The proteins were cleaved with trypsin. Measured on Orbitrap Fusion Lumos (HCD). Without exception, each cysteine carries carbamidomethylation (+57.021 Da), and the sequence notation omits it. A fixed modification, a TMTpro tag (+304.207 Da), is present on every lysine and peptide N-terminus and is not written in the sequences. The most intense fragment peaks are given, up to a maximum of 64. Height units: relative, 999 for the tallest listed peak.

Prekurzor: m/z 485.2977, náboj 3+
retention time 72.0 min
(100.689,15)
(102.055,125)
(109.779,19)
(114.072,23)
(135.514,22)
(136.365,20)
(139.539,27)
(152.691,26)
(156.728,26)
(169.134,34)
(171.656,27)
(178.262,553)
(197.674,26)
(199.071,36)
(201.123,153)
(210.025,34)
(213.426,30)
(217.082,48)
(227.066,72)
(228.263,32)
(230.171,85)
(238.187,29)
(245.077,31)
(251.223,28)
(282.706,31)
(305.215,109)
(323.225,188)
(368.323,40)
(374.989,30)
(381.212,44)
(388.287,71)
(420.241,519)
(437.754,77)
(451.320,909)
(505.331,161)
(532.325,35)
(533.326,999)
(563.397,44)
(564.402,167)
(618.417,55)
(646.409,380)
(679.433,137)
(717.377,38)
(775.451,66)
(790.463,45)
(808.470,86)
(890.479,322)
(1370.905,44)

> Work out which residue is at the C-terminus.
K, that is, lysine.

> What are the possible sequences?
DLIEDLK
Probability: 98%
Alternative assignments: nothing close

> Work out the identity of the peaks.
102.055 (imm(E)) | 217.082 (internal ED-CO) | 227.066 (internal ED-H2O) | 245.077 (internal ED) | 282.706 (y2 2+) | 305.215 (cleaved tag) | 420.241 (b1) | 451.320 (y1) | 505.331 (a2) | 533.326 (b2) | 564.402 (y2) | 618.417 (a3) | 646.409 (b3) | 679.433 (y3) | 775.451 (b4) | 790.463 (y4-H2O) | 808.470 (y4) | 890.479 (b5)

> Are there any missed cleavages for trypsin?
The peptide contains none.

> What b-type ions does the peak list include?
b1, b2, b3, b4 and b5.

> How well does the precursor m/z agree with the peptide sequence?
Taking 485.2968 as the calculated m/z, the error equals +1.9 ppm.

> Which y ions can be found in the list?
y1, y2, y3 and y4.